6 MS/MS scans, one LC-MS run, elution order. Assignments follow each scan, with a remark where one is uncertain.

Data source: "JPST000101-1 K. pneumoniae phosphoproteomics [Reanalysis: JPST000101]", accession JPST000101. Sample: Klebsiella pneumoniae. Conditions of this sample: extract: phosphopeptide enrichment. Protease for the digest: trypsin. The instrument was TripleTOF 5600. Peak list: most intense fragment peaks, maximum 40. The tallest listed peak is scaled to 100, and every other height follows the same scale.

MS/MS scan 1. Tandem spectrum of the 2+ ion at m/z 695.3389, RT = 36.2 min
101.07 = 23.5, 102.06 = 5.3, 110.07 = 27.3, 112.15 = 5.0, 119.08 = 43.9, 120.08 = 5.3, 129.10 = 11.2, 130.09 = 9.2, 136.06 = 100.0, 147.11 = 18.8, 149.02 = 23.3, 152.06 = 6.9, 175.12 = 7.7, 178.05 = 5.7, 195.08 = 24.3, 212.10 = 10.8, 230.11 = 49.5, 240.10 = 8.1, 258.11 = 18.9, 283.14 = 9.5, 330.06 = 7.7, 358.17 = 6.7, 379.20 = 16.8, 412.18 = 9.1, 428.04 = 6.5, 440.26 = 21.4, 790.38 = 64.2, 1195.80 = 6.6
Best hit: TQQEIPNAETMK
Conf.: high
Modifications: none
Calculated monoisotopic mass: 1388.6606 Da
Cleavages seen: 5 of 11
Observed mass: 1388.663 Da
Stretches of unproven order: T1-Q2, E4-I5, P6-E9, T10-M11
Peaks accounted for:
101.07 = 23.5 <immonium Q>, 102.06 = 5.3 <immonium E>, 110.07 = 27.3 <unknown>, 112.15 = 5.0 <unknown>, 119.08 = 43.9 <unknown>, 120.08 = 5.3 <unknown>, 129.10 = 11.2 <y1-H2O+>, 130.09 = 9.2 <y1-NH3+>, 136.06 = 100.0 <unknown>, 147.11 = 18.8 <y1+>, 149.02 = 23.3 <unknown>, 152.06 = 6.9 <unknown>, 175.12 = 7.7 <unknown>, 178.05 = 5.7 <unknown>, 195.08 = 24.3 <unknown>, 212.10 = 10.8 <b2-H2O+>, 230.11 = 49.5 <b2+>, 240.10 = 8.1 <unknown>, 258.11 = 18.9 <unknown>, 283.14 = 9.5 <internal PNA>, 330.06 = 7.7 <unknown>, 358.17 = 6.7 <b3+>, 379.20 = 16.8 <y3+>, 412.18 = 9.1 <internal PNAE>, 428.04 = 6.5 <unknown>, 440.26 = 21.4 <unknown>, 790.38 = 64.2 <y7+>, 1195.80 = 6.6 <unknown>

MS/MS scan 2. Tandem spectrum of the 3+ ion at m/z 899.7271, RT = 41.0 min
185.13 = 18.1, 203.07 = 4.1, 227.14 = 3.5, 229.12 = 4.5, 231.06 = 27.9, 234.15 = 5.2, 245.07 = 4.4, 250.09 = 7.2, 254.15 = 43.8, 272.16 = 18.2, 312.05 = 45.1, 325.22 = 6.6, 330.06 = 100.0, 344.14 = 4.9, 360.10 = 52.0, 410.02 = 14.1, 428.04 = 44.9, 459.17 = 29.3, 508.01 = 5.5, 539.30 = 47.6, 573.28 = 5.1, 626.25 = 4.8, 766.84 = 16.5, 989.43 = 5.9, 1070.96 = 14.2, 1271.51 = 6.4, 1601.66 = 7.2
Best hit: DDEVVYVETDNTGDDRYGDHQVR
Conf.: high
Modifications: none
Calculated monoisotopic mass: 2696.1586 Da
Cleavages seen: 6 of 22
Observed mass: 2696.159 Da
Stretches of unproven order: V5-D10, N11-D14, D15-D19, H20-R23
Peaks accounted for:
185.13 = 18.1 <unknown>, 203.07 = 4.1 <a2+>, 227.14 = 3.5 <unknown>, 229.12 = 4.5 <unknown>, 231.06 = 27.9 <b2+>, 234.15 = 5.2 <unknown>, 245.07 = 4.4 <unknown>, 250.09 = 7.2 <unknown>, 254.15 = 43.8 <unknown>, 272.16 = 18.2 <unknown>, 312.05 = 45.1 <unknown>, 325.22 = 6.6 <unknown>, 330.06 = 100.0 <unknown>, 344.14 = 4.9 <internal DEV>, 360.10 = 52.0 <b3+>, 410.02 = 14.1 <unknown>, 428.04 = 44.9 <unknown>, 459.17 = 29.3 <b4+>, 508.01 = 5.5 <unknown>, 539.30 = 47.6 <y4+>, 573.28 = 5.1 <y9++>, 626.25 = 4.8 <unknown>, 766.84 = 16.5 <y13++>, 989.43 = 5.9 <unknown>, 1070.96 = 14.2 <unknown>, 1271.51 = 6.4 <unknown>, 1601.66 = 7.2 <unknown>

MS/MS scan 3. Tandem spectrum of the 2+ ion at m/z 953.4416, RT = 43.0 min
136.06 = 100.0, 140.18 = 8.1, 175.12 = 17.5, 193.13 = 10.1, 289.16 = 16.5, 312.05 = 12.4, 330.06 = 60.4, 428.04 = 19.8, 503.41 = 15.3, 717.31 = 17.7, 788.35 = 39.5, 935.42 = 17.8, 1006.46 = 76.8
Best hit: FAGTGESHIAFASPDENR
Conf.: high
Modifications: none
Calculated monoisotopic mass: 1904.8653 Da
Cleavages seen: 6 of 17
Observed mass: 1904.869 Da
Stretches of unproven order: F1-I9, S13-E16
Peaks accounted for:
136.06 = 100.0 <unknown>, 140.18 = 8.1 <unknown>, 175.12 = 17.5 <y1+>, 193.13 = 10.1 <unknown>, 289.16 = 16.5 <y2+>, 312.05 = 12.4 <unknown>, 330.06 = 60.4 <unknown>, 428.04 = 19.8 <unknown>, 503.41 = 15.3 <unknown>, 717.31 = 17.7 <y6+>, 788.35 = 39.5 <y7+>, 935.42 = 17.8 <y8+>, 1006.46 = 76.8 <y9+>

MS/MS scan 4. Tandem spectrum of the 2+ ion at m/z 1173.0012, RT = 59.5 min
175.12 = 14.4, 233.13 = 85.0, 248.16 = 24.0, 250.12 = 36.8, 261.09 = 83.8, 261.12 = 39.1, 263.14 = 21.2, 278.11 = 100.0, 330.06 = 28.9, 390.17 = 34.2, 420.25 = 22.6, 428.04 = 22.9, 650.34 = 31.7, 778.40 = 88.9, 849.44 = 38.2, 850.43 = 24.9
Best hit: NYT[+79.9663]PYEGDESFLAGATEATTK
Conf.: low
Alternative assignments: NYTPY[+79.9663]EGDESFLAGATEATTK (very low); NYTPYEGDES[+79.9663]FLAGATEATTK (very low)
Observed mass: 2343.988 Da
Peaks accounted for (first sequence):
175.12 = 14.4 <unknown>, 233.13 = 85.0 <internal PY-CO>, 248.16 = 24.0 <y2+>, 250.12 = 36.8 <a2+>, 261.09 = 83.8 <b2-NH3+>, 261.12 = 39.1 <internal PY>, 263.14 = 21.2 <unknown>, 278.11 = 100.0 <b2+>, 330.06 = 28.9 <unknown>, 390.17 = 34.2 <internal PYE>, 420.25 = 22.6 <y4+>, 428.04 = 22.9 <unknown>, 650.34 = 31.7 <y6+>, 778.40 = 88.9 <y8+>, 849.44 = 38.2 <y9+>, 850.43 = 24.9 <unknown>

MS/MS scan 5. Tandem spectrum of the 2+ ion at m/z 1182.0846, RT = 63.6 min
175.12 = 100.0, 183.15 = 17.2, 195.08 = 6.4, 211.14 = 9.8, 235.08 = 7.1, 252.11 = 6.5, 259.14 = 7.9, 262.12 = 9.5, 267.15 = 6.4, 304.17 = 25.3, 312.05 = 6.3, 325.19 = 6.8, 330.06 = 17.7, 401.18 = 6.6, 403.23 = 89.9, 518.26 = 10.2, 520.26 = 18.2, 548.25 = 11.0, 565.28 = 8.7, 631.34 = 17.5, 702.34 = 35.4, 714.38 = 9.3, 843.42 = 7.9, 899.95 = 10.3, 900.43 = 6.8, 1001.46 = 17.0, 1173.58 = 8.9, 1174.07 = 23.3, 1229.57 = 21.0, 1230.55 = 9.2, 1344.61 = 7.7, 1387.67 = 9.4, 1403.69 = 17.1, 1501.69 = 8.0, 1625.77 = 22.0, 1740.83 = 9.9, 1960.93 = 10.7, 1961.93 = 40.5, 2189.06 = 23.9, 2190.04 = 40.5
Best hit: VGFFNPIANGAEEETRLDLDR
Conf.: high
Modifications: none
Calculated monoisotopic mass: 2362.1553 Da
Cleavages seen: 7 of 20
Species: Klebsiella pneumoniae
Observed mass: 2362.155 Da
Stretches of unproven order: V1-F3, F4-N5, P6-N9, G10-R16, L19-D20
Peaks accounted for:
175.12 = 100.0 <y1+>, 183.15 = 17.2 <internal PI-CO>, 195.08 = 6.4 <unknown>, 211.14 = 9.8 <internal PI>, 235.08 = 7.1 <unknown>, 252.11 = 6.5 <unknown>, 259.14 = 7.9 <unknown>, 262.12 = 9.5 <internal FN>, 267.15 = 6.4 <unknown>, 304.17 = 25.3 <b3+>, 312.05 = 6.3 <unknown>, 325.19 = 6.8 <unknown>, 330.06 = 17.7 <unknown>, 401.18 = 6.6 <unknown>, 403.23 = 89.9 <y3+>, 518.26 = 10.2 <y4+>, 520.26 = 18.2 <unknown>, 548.25 = 11.0 <b5-NH3+>, 565.28 = 8.7 <b5+>, 631.34 = 17.5 <y5+>, 702.34 = 35.4 <y12++>, 714.38 = 9.3 <unknown>, 843.42 = 7.9 <unknown>, 899.95 = 10.3 <y16++>, 900.43 = 6.8 <unknown>, 1001.46 = 17.0 <unknown>, 1173.58 = 8.9 <precursor-NH3++>, 1174.07 = 23.3 <unknown>, 1229.57 = 21.0 <unknown>, 1230.55 = 9.2 <unknown>, 1344.61 = 7.7 <unknown>, 1387.67 = 9.4 <unknown>, 1403.69 = 17.1 <unknown>, 1501.69 = 8.0 <unknown>, 1625.77 = 22.0 <unknown>, 1740.83 = 9.9 <unknown>, 1960.93 = 10.7 <b18+>, 1961.93 = 40.5 <unknown>, 2189.06 = 23.9 <b20+>, 2190.04 = 40.5 <y19-NH3+>

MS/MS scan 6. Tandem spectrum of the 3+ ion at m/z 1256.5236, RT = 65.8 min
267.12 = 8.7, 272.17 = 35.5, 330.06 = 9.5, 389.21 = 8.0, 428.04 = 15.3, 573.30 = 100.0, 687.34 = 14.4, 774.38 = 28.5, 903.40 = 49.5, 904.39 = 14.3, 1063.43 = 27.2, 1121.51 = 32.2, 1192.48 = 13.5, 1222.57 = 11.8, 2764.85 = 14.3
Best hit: RVDTC[+57.0215]AAEFATDTAYMYSTYEEEC[+57.0215]ESNPSVDR
Conf.: high
Modifications: carbamidomethylation on C5 and carbamidomethylation on C24
Calculated monoisotopic mass: 3766.5345 Da
Cleavages seen: 9 of 31
Observed mass: 3766.549 Da
Stretches of unproven order: R1-E8, F9-A10, D12-E22, C24-E25, P28-S29, V30-R32
Peaks accounted for:
267.12 = 8.7 <unknown>, 272.17 = 35.5 <unknown>, 330.06 = 9.5 <unknown>, 389.21 = 8.0 <y3+>, 428.04 = 15.3 <unknown>, 573.30 = 100.0 <y5+>, 687.34 = 14.4 <y6+>, 774.38 = 28.5 <y7+>, 903.40 = 49.5 <b8+>, 904.39 = 14.3 <unknown>, 1063.43 = 27.2 <y9+>, 1121.51 = 32.2 <b10+>, 1192.48 = 13.5 <y10+>, 1222.57 = 11.8 <b11+>, 2764.85 = 14.3 <unknown>